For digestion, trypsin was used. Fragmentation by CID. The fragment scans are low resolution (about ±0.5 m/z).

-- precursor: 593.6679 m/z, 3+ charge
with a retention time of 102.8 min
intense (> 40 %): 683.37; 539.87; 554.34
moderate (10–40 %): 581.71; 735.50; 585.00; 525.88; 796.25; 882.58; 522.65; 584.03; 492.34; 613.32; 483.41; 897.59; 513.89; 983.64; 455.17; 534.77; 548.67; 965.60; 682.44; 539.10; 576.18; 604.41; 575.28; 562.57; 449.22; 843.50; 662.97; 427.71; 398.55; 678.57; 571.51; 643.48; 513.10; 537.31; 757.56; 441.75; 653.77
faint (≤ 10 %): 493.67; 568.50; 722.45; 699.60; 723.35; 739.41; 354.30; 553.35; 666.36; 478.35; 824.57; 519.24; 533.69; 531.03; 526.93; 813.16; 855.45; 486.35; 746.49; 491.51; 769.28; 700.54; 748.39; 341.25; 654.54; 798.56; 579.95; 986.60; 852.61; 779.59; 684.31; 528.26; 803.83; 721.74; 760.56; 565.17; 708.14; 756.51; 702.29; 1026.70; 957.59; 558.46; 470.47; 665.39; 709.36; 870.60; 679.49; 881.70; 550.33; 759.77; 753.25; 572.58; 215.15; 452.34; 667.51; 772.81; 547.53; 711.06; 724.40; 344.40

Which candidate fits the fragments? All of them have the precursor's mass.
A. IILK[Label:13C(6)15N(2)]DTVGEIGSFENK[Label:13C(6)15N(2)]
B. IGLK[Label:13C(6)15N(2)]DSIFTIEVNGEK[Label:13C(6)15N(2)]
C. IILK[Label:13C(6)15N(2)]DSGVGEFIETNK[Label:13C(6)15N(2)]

Best fit: B

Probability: 99%
Matched peaks: 341.25 y3, 441.75 b8 2+, 449.22 y8 2+, 455.17 y4, 483.41 b9-H2O 2+, 492.34 b9 2+, 537.31 y5-NH3 or y14 3+, 539.87 b10-H2O 2+, 554.34 y5, 604.41 b6-H2O or b11-H2O 2+, 613.32 b11 2+, 662.97 b12 2+, 665.39 y6-H2O, 666.36 y6-NH3, 667.51 y6-NH3 isotope, 683.37 y6, 684.31 y6 isotope, 735.50 b7, 739.41 b14-H2O 2+ or y13-H2O 2+, 813.16 b15 2+, 882.58 b8, 897.59 y8, 965.60 b9-H2O, 983.64 b9